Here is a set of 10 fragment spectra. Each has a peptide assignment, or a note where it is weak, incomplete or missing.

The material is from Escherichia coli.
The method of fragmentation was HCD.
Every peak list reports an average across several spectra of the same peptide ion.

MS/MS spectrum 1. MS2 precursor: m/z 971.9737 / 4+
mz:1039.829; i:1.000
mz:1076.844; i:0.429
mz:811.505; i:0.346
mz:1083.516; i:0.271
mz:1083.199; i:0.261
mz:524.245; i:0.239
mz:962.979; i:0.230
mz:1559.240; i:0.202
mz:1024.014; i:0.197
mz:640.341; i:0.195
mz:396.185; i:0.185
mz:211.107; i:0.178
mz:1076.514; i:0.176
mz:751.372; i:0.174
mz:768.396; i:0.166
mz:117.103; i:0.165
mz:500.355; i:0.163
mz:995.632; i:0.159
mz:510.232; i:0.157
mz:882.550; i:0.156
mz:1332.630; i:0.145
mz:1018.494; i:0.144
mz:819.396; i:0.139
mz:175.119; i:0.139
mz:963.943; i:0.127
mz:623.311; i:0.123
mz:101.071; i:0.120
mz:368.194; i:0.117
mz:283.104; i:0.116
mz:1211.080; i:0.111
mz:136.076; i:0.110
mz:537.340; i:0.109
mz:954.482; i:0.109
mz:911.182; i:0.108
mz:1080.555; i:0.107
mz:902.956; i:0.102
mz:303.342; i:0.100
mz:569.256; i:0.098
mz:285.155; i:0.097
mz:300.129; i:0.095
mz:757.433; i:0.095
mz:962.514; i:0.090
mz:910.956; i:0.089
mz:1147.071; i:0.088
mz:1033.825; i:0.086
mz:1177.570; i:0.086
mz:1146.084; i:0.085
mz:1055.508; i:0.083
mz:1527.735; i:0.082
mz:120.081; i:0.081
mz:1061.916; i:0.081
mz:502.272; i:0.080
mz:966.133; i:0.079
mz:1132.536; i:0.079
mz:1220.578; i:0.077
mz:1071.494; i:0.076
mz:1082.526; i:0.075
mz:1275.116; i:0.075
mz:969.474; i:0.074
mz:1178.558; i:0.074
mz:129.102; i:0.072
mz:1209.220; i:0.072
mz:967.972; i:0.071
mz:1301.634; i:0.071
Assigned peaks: y(26)+++ at 1039.829, y(7) at 811.505, y(26)++ at 1559.240, y(17)++ at 1024.014, b(6) at 640.341, b(4)-NH3 at 396.185, b(2)-NH3 at 211.107, b(7)-NH3 at 751.372, b(7) at 768.396, y(4) at 500.355, y(9) at 995.632, b(5)-NH3 at 510.232, y(22)++ at 1332.630, y(1) at 175.119, b(6)-NH3 at 623.311, immonium Q at 101.071, y(18)++ at 1080.555, y(15)++ at 902.956, internal PDQID at 569.256, internal GNL at 285.155, internal QGN at 300.129, y(19)++ at 1146.084, y(27)+++ at 1082.526, y(21)++ at 1275.116
Putative IDs: {"VQQGNLQPDQIDEEMLNQHVC(cam)M(ox)HELAPVDLVIR": "strong"}
Protein match: Ditrans,polycis-undecaprenyl-diphosphate synthase ((2E,6E)-farnesyl-diphosphate specific) (ispU, P60472); Taxon: Escherichia coli; Order not shown by the fragments: V1-L6, P8-I11, N17-Q18, H19-E24, L25-A26, P27-D29, L30-I32

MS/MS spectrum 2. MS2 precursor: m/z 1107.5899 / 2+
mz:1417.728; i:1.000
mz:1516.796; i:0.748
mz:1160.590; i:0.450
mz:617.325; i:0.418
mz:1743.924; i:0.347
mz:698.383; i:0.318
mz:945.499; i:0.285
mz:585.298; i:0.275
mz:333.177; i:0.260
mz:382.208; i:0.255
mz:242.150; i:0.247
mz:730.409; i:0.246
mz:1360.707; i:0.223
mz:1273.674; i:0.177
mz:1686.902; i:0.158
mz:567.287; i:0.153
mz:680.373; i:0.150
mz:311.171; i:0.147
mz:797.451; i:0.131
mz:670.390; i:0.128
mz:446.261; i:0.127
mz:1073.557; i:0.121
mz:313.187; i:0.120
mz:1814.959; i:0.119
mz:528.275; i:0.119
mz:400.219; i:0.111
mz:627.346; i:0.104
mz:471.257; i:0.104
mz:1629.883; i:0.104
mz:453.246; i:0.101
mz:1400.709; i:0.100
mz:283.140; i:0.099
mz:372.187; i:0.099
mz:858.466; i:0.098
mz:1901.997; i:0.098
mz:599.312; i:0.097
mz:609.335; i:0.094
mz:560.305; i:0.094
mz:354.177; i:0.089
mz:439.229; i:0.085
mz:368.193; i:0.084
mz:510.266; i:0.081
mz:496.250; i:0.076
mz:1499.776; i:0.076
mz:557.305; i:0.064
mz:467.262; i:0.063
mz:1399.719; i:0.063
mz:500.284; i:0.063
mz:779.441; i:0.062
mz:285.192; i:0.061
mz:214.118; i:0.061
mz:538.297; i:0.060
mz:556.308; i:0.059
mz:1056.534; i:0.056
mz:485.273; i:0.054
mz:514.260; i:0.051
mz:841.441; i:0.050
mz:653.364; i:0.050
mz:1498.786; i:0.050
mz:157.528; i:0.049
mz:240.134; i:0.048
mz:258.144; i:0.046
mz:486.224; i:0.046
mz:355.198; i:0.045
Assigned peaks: y(14) at 1417.728, y(15) at 1516.796, y(11) at 1160.590, y(6) at 617.325, y(18) at 1743.924, b(9) at 698.383, y(9) at 945.499, b(8) at 585.298, y(3) at 333.177, b(5)-H2O at 382.208, b(3) at 242.150, y(7) at 730.409, y(13) at 1360.707, y(12) at 1273.674, y(17) at 1686.902, b(8)-H2O at 567.287, b(9)-H2O at 680.373, b(10) at 797.451, a(9) at 670.390, y(4) at 446.261, y(10) at 1073.557, b(4) at 313.187, y(19) at 1814.959, b(7) at 528.275, b(5) at 400.219, b(6) at 471.257, y(16) at 1629.883, b(6)-H2O at 453.246, y(14)-NH3 at 1400.709, y(8) at 858.466, y(20) at 1901.997, y(6)-H2O at 599.312, y(5) at 560.305, b(7)-H2O at 510.266, y(15)-NH3 at 1499.776, a(8) at 557.305, y(14)-H2O at 1399.719, a(7) at 500.284, b(10)-H2O at 779.441, a(4) at 285.192, internal AAA at 214.118, y(10)-NH3 at 1056.534, y(8)-NH3 at 841.441, y(15)-H2O at 1498.786, y(2)-H2O at 258.144
Putative IDs: {"VAAASAGGIVGSLSQSQLGNLGEK": "very strong"}
Protein match: Metalloprotease LoiP (loiP, P25894); Taxon: Escherichia coli; Order not shown by the fragments: V1-A3, G22-K24

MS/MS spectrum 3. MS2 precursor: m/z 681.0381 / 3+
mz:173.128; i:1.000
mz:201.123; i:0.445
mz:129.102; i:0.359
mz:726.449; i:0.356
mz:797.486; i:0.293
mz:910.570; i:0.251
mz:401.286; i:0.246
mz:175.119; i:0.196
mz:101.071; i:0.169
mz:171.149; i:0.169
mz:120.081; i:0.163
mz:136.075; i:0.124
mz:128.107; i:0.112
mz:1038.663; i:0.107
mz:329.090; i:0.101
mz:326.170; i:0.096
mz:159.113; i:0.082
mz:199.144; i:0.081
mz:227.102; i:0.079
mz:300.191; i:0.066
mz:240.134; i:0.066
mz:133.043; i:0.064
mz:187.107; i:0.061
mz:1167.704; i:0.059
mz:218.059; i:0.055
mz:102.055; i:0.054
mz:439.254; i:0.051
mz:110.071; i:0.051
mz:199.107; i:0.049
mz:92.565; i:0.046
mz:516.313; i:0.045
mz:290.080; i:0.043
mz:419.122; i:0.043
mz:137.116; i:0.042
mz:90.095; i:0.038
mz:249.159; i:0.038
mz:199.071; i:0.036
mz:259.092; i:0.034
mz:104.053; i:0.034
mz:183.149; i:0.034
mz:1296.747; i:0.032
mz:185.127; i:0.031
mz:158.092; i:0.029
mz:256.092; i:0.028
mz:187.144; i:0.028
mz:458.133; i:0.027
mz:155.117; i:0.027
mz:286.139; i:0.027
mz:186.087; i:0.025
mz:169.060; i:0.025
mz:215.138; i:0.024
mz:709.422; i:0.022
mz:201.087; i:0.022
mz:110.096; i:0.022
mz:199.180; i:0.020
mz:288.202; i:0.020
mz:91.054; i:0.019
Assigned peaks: a(2) at 173.128, b(2) at 201.123, y(6) at 726.449, y(7) at 797.486, y(8) at 910.570, y(3) at 401.286, y(1) at 175.119, internal VV-CO at 171.149, y(9) at 1038.663, internal PLD at 326.170, internal VV at 199.144, b(3) at 300.191, immonium C(cam) at 133.043, y(10) at 1167.704, internal GC(cam) at 218.059, immonium E at 102.055, internal PLDL at 439.254, y(4) at 516.313, internal C(cam)E at 290.080, internal C(cam)EE at 419.122, internal EE at 259.092, y(11) at 1296.747, internal LA at 185.127, y(1)-NH3 at 158.092, internal VEG at 286.139, y(6)-NH3 at 709.422, y(2) at 288.202
Putative IDs: {"TVVVEGC(cam)EEKLAPLDLIR": "very strong"}
Protein match: Putative selenoprotein YdfZ (ydfZ, P64463); Taxon: Escherichia coli; Order not shown by the fragments: T1-V2, V4-C7, P13-L14

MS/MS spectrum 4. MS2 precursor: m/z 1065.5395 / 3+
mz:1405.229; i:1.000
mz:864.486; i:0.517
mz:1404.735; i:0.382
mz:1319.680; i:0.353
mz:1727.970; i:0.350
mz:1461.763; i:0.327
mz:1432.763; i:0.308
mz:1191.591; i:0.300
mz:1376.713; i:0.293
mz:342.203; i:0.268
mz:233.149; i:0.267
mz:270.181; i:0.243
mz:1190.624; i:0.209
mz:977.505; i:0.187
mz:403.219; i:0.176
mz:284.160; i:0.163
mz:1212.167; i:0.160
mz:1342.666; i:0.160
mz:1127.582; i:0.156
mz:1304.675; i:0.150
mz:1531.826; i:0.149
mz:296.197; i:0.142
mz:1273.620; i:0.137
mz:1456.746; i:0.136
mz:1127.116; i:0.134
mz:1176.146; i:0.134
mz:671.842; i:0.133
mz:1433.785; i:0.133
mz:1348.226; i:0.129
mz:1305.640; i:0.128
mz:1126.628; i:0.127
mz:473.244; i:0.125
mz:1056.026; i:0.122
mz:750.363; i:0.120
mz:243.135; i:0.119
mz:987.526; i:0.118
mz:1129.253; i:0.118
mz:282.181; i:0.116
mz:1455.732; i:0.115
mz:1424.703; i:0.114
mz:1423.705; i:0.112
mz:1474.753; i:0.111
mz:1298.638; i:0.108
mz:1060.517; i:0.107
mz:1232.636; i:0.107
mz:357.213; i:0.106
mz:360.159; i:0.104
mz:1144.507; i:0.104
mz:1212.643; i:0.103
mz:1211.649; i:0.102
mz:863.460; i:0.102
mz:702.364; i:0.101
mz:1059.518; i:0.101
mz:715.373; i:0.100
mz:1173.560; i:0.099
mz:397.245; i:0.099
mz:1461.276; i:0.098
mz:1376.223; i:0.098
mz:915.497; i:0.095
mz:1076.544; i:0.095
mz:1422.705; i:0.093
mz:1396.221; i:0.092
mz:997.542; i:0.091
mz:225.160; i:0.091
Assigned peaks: y(10) at 1191.591, y(10)-CH4SO at 1127.582, y(11) at 1304.675, y(22)++ at 1273.620, b(13) at 1456.746, y(6) at 750.363, b(3)-H2O at 282.181
Putative IDs: {"VSLIHVDVN(deam)YSDLYTGLIDVNLGDM(ox)QKR": "strong"}
Protein match: Universal stress protein A (uspA, P0AED0); Taxon: Escherichia coli; Order not shown by the fragments: V1-V6, D7-L13, Y14-L17, D19-L22, G23-R28

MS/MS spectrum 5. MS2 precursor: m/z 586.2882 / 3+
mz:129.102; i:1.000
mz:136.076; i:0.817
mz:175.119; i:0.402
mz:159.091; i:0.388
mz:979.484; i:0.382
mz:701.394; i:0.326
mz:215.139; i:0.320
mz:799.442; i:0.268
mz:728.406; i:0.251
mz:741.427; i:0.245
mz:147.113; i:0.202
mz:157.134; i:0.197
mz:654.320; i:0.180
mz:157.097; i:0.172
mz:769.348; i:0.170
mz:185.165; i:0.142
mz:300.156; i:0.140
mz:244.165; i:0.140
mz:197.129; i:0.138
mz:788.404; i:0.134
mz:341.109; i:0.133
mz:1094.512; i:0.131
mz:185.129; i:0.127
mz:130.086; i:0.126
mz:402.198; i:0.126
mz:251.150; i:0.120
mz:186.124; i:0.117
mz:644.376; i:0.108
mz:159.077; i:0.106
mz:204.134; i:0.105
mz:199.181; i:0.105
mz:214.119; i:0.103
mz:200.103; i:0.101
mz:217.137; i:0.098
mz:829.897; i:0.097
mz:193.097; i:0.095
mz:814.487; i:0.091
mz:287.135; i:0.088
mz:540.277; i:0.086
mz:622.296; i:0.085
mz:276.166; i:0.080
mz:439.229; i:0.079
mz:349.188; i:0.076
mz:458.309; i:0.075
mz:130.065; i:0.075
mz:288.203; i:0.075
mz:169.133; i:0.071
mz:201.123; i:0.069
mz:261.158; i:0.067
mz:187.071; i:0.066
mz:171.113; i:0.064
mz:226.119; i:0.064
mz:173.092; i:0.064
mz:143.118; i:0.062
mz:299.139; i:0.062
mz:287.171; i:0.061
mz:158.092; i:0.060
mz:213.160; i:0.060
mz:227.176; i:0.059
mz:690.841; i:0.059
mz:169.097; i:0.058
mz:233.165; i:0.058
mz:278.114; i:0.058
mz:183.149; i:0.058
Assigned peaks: a(2) at 129.102, immonium Y at 136.076, y(1) at 175.119, y(8) at 979.484, y(5) at 654.320, b(2) at 157.097, y(6) at 769.348, y(9) at 1094.512, internal TGKD at 402.198, a(3) at 186.124, b(3) at 214.119, y(4) at 540.277, y(2) at 276.166, y(3) at 439.229, internal TGK at 287.171, y(1)-NH3 at 158.092, y(12)++ at 690.841, internal GGY at 278.114
Putative IDs: {"VGGYTGKDPLDNTYTR": "very strong"}
Protein match: Periplasmic oligopeptide-binding protein OppA (oppA, P23843); Taxon: Escherichia coli; Order not shown by the fragments: V1-G2, T5-K7, P9-L10

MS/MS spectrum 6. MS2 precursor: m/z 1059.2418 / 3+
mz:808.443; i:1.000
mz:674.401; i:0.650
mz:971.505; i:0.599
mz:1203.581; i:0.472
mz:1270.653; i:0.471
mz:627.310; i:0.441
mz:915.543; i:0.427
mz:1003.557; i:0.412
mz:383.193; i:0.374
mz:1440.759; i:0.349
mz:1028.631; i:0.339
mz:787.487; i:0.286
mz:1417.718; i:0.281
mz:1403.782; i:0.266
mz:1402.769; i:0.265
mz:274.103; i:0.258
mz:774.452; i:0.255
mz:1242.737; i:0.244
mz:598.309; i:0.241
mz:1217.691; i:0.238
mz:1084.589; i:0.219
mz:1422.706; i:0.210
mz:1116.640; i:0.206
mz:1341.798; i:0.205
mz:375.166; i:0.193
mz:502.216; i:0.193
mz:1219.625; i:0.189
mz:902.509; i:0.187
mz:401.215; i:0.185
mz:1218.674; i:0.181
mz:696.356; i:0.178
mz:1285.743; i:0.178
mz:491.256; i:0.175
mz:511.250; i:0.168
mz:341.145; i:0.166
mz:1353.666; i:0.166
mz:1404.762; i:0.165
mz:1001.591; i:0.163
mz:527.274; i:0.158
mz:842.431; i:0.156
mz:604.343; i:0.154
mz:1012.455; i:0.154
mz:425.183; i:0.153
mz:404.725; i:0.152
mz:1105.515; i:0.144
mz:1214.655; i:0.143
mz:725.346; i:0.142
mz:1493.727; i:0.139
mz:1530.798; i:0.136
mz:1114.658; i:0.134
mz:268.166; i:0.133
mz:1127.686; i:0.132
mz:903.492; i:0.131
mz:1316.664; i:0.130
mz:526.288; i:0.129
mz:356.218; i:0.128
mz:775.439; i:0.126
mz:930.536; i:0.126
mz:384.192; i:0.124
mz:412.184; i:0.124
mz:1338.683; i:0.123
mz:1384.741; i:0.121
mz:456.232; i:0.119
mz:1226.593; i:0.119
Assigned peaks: b(19)-NH3++ at 971.505, y(10) at 1003.557, y(14) isotope at 1403.782, y(14) at 1402.769, y(8) at 774.452, y(12) at 1217.691, y(11) at 1116.640, internal NPY at 375.166, y(9) at 902.509, y(12) isotope at 1218.674, b(13) at 1285.743, y(5) at 491.256, y(14) 2nd isotope at 1404.762, b(10) at 1001.591, y(6) at 604.343, b(11) at 1114.658, b(9) at 930.536, y(14)-H2O at 1384.741
Putative IDs: {"VPHIGDVVLAIGNPYN(deam)LGQTITQGIISATGR": "moderate", "VPHIGDVVLAIGN(deam)PYNLGQTITQGIISATGR": "very weak"}
Protein match: Serine endoprotease DegS (degS, P0AEE3); Taxon: Escherichia coli

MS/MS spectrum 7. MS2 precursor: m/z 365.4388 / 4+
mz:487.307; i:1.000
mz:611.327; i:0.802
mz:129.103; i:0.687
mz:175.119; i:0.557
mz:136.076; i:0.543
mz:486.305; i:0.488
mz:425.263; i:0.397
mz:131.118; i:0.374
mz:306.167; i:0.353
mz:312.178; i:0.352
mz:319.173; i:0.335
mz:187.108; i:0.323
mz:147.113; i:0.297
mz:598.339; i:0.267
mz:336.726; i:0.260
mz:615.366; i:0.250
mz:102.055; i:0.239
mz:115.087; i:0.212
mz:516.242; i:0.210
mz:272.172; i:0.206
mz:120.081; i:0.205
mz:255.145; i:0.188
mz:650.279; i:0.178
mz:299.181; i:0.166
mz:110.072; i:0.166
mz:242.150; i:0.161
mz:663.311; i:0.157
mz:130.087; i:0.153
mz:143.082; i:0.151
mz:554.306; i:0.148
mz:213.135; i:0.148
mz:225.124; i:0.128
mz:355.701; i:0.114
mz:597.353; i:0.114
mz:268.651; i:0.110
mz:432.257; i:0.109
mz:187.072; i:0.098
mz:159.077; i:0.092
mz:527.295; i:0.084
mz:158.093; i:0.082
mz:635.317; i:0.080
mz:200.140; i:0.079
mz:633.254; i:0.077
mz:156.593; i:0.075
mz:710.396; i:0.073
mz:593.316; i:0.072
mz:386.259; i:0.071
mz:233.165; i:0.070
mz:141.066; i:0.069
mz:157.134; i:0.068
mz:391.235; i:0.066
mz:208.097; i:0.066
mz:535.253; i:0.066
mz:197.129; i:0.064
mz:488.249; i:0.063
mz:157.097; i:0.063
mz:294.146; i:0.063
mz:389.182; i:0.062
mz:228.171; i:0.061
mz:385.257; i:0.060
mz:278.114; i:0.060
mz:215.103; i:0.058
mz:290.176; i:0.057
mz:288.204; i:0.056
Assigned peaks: y(5) at 611.327, y(1) at 175.119, immonium Y at 136.076, y(3) at 425.263, y(5)++ at 306.167, y(2) at 312.178, immonium E at 102.055, immonium H at 110.072, y(4) at 554.306, y(3)++ at 213.135, y(6)++ at 355.701, y(4)-H2O++ at 268.651, y(1)-NH3 at 158.093, y(2)++ at 156.593, y(6) at 710.396, y(5)-H2O at 593.316, b(3) at 391.235, internal KYNE at 535.253, b(4)-NH3 at 488.249, b(2) at 228.171
Putative IDs: {"VKYNEDVGELHR": "very strong"}
Protein match: Tellurite methyltransferase (tehB, P25397); Taxon: Escherichia coli; Order not shown by the fragments: V1-K2, N4-D6

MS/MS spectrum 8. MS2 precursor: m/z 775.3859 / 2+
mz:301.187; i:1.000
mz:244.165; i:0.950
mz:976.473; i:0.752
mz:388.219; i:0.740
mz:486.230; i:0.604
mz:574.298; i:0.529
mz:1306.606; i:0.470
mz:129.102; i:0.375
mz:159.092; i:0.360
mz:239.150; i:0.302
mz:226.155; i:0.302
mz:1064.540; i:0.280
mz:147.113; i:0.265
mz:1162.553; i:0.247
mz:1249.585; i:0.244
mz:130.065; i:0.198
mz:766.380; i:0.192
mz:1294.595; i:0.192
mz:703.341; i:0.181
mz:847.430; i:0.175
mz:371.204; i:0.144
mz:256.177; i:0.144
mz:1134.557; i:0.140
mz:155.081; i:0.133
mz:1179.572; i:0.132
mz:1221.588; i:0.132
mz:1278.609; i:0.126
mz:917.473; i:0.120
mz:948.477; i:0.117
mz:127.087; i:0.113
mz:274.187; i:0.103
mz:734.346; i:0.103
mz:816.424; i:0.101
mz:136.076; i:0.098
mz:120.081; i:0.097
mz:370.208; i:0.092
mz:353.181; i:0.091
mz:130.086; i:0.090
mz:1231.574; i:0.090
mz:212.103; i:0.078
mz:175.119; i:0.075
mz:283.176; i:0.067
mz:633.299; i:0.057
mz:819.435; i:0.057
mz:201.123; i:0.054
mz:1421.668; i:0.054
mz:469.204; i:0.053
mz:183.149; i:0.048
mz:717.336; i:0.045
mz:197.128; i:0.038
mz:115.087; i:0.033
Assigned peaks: y(3) at 301.187, y(2) at 244.165, b(8) at 976.473, y(4) at 388.219, b(4) at 486.230, y(5) at 574.298, b(11) at 1306.606, y(1)-H2O at 129.102, immonium W at 159.092, b(2)-NH3 at 239.150, y(2)-H2O at 226.155, y(9) at 1064.540, y(1) at 147.113, b(9) at 1162.553, b(10) at 1249.585, precursor-H2O++ at 766.380, y(11) at 1294.595, y(6) at 703.341, b(7) at 847.430, b(3) at 371.204, b(2) at 256.177, a(9) at 1134.557, internal GP at 155.081, y(10) at 1179.572, a(10) at 1221.588, a(11) at 1278.609, y(8) at 917.473, a(8) at 948.477, internal GP-CO at 127.087, b(6) at 734.346, y(7) at 816.424, immonium F at 120.081, y(4)-H2O at 370.208, y(1)-NH3 at 130.086, b(10)-H2O at 1231.574, y(3)-H2O at 283.176, b(5) at 633.299, a(7) at 819.435, b(4)-NH3 at 469.204
Putative IDs: {"VRDDFTLEWSGPK": "very strong"}
Order not shown by the fragments: V1-R2

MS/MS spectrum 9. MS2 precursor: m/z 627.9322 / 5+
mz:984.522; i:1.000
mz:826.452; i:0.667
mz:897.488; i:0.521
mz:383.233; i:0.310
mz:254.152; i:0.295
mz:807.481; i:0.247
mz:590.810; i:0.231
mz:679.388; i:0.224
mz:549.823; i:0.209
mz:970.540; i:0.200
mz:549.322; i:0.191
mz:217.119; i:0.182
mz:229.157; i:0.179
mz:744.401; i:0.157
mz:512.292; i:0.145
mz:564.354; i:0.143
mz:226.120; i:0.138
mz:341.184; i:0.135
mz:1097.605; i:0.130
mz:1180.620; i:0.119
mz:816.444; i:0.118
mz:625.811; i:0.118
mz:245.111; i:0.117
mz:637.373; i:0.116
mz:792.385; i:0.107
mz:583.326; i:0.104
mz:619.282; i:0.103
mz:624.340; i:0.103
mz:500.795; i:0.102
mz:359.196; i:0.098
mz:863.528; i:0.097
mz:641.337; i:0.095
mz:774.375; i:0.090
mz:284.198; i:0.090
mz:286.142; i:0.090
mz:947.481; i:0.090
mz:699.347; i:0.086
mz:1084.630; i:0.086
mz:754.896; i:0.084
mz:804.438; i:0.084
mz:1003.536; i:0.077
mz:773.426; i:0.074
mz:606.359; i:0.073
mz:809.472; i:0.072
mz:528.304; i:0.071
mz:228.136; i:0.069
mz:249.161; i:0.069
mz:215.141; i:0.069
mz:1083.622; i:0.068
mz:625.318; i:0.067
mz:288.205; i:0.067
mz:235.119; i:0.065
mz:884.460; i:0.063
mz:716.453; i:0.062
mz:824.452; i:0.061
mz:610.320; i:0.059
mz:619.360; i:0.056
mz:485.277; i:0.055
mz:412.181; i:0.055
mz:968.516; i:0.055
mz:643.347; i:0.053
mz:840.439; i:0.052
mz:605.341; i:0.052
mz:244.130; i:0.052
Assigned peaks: b(9)-H2O at 984.522, y(10)++ at 590.810, y(20)+++ at 744.401, internal PDK at 341.184, y(10) at 1180.620, b(7) at 792.385, precursor-H2O^5 at 624.340, y(11)++ at 641.337, b(7)-H2O at 774.375, y(13)++ at 754.896, y(14)++ at 804.438, y(18)++ at 1003.536, internal PQAD at 412.181, y(8) at 968.516, y(7) at 840.439
Putative IDs: {"VGTYEELIPQADLVVNLTPDKQHSDVVR": "strong"}
Order not shown by the fragments: V1-L7, P9-Q10, A11-V14, N16-L17, P19-D20, Q22-R28

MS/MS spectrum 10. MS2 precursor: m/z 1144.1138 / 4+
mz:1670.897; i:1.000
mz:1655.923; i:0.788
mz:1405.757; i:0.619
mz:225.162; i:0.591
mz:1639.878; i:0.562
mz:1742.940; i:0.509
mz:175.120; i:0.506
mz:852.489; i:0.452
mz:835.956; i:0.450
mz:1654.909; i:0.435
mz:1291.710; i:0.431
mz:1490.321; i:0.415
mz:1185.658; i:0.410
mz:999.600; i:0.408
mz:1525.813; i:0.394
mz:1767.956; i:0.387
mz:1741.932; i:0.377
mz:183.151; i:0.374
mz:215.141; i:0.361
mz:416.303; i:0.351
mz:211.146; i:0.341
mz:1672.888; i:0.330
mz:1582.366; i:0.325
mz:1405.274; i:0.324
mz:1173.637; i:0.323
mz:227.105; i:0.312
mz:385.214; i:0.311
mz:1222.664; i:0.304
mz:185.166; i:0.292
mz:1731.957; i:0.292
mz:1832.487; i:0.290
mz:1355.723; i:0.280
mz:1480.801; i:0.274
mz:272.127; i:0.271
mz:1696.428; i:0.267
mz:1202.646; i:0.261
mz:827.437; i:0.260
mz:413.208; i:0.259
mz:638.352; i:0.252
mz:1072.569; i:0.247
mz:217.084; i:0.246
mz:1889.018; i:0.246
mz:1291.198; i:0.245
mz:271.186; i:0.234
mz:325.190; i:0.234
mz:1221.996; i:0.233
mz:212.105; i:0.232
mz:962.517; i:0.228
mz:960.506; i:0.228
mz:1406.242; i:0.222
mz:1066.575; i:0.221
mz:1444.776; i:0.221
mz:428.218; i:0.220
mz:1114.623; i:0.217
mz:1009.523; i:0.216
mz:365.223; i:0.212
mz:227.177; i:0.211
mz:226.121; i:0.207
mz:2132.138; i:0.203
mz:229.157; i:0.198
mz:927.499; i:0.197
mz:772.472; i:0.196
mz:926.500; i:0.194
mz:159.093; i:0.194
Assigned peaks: y(14) at 1670.897, y(24)++ isotope at 1405.757, y(29)++ at 1639.878, y(15) isotope at 1742.940, y(1) at 175.120, y(14)++ at 835.956, y(22)++ isotope at 1291.710, y(26)++ at 1490.321, y(10) at 1185.658, y(8) at 999.600, y(27)++ at 1525.813, y(15) at 1741.932, internal TL at 215.141, y(3) at 416.303, y(28)++ at 1582.366, y(24)++ at 1405.274, internal PE at 227.105, internal EAAI at 385.214, y(21)++ at 1222.664, y(31)++ at 1731.957, y(23)++ at 1355.723, internal EAA at 272.127, y(30)++ at 1696.428, y(14)-NH3++ at 827.437, y(16) at 1889.018, y(22)++ at 1291.198, y(24)++ 2nd isotope at 1406.242, y(12) at 1444.776, y(9) at 1114.623, y(17)++ at 1009.523, internal LL at 227.177, y(6) at 772.472
Putative IDs: {"VAVIGGGNSGVEAAIDLAGIVEHVTLLEFAPEMKADQVLQDKLR": "strong"}
Protein match: Alkyl hydroperoxide reductase subunit F (ahpF, P35340); Taxon: Escherichia coli; Order not shown by the fragments: V1-A13, G19-I20, V24-L27, P31-E32, M33-K34, Q37-V38, L39-D41, K42-L43